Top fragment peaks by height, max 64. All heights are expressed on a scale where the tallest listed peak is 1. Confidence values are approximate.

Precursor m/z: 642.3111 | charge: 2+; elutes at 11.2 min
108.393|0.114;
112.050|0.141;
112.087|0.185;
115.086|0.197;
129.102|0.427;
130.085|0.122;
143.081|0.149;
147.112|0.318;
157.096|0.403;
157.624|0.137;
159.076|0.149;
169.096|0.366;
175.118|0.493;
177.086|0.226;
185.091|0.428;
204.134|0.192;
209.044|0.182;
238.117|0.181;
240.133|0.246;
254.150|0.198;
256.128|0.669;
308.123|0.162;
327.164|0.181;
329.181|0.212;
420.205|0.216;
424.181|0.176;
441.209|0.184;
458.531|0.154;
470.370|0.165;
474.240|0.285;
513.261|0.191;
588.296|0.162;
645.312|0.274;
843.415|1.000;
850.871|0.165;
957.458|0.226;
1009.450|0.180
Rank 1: SPAANPTGPASGEK
Probability correct: 0.99
Error: -6.0 ppm | Intensity explained: 64% | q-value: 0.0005 | Protein match: Sulfatase-modifying factor enzyme-like domain-containing protein (NITMOv2_3784, A0A0K2GGU1) | Taxon: Nitrospira moscoviensis | Neutral mass: 1282.608 Da
Fragment ions: [(147.112, "y1 +K"), (420.205, "y4 +SGE"), (588.296, "y6 +PA"), (645.312, "y7 +G"), (843.415, "y9 +PT"), (957.458, "y10 +N"), (185.091, "b2 +SP"), (256.128, "b3 +A"), (327.164, "b4 +A"), (441.209, "b5 +N"), (129.102, "y1-18"), (130.085, "y1-17"), (238.117, "b3-18"), (424.181, "b5-17"), (157.096, "a2"), (115.086, "int(AA-28)"), (143.081, "int(AA)"), (159.076, "int(TG)"), (169.096, "int(PA)"), (240.133, "int(PAA)")]

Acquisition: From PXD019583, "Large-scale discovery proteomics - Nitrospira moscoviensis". Species sampled: Nitrospira moscoviensis. Conditions of this sample: run type: fraction series; strain: M-1; genome: NZ_CP011801.1; material: cells; medium: NOB mineral salts medium with nitrite; setting: membrane bioreactor, steady state; extract: soluble protein fraction, high pH reversed-phase fractionated; fraction: high pH fraction 1. The peptides result from digestion with trypsin. Instrument | Q Exactive.